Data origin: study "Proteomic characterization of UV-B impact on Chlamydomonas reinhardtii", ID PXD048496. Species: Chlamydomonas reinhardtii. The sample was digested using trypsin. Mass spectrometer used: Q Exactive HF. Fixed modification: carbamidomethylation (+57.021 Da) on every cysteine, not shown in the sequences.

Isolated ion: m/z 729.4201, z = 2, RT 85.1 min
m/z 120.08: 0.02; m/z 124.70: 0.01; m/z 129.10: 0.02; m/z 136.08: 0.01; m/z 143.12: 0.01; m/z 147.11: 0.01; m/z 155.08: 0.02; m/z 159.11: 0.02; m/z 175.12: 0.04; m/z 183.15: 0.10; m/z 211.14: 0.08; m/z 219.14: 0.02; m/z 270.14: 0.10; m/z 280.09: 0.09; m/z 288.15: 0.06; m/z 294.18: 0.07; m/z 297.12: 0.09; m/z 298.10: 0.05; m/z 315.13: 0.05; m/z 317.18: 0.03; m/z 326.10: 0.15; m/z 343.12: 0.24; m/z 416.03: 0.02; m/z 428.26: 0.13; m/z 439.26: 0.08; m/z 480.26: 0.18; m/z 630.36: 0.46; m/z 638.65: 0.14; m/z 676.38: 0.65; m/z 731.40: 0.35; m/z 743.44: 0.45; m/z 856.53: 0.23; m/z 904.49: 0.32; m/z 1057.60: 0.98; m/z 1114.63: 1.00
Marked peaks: 175.12 (y1), 630.36 (y6), 743.44 (y7), 856.53 (y8), 1057.60 (y10), 288.15 (b3), 270.14 (b3-18)
Likeliest peptide: SSLINSLLGEAVVR
Conf.: 0.90
Mods: none
Chemical formula: C63H112N18O21
Intensity explained: 37%
Bonds covered: 6 of 13
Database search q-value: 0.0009
Observed mass: 1456.826 Da